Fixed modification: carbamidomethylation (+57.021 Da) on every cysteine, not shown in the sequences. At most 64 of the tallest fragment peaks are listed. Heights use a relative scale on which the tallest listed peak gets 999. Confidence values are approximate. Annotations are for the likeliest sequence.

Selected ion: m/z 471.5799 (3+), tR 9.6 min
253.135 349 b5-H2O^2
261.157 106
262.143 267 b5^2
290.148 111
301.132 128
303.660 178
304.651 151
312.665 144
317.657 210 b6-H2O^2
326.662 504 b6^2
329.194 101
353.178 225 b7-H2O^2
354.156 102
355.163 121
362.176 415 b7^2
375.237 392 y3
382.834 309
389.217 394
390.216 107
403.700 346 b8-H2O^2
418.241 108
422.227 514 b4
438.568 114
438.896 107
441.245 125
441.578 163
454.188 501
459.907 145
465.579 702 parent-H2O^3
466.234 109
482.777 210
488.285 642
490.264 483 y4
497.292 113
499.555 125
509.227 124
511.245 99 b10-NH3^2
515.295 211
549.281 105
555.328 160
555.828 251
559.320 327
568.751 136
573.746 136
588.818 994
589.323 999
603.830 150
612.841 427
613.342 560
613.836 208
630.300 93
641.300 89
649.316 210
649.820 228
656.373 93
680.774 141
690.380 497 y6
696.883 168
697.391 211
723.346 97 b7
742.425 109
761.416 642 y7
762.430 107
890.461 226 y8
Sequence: RAGHTEATVDLSR, 0.99
Modifications: none; Molecular formula: C57H97N21O21; Theoretical neutral mass: 1411.7168 Da; Mass error: +0.8 ppm; Matched intensity: 36%; Cleavages seen: 6 of 12; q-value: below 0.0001; Measured neutral mass: 1411.718 Da; Order not shown by the fragments: R1-H4, T8-V9, L11-R13
Probably mixed in: TRLENKKPAADPAVVDR (4+), giving y2 at 290.148, y3 at 389.217, y4 at 488.285, y5 at 559.320, y6 at 656.373, b6 at 742.425

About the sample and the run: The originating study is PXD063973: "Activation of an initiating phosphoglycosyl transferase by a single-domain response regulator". Sample organism: Myxococcus xanthus DK 1622. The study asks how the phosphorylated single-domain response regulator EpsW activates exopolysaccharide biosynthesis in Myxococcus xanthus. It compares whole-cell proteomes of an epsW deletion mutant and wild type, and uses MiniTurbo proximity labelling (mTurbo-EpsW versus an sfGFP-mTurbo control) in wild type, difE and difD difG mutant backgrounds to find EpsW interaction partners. Experimental condition: strain: DK1622 background; material: cells. Proteins were proteolysed with trypsin. Recorded with HCD fragmentation (instrument: Orbitrap Exploris 480).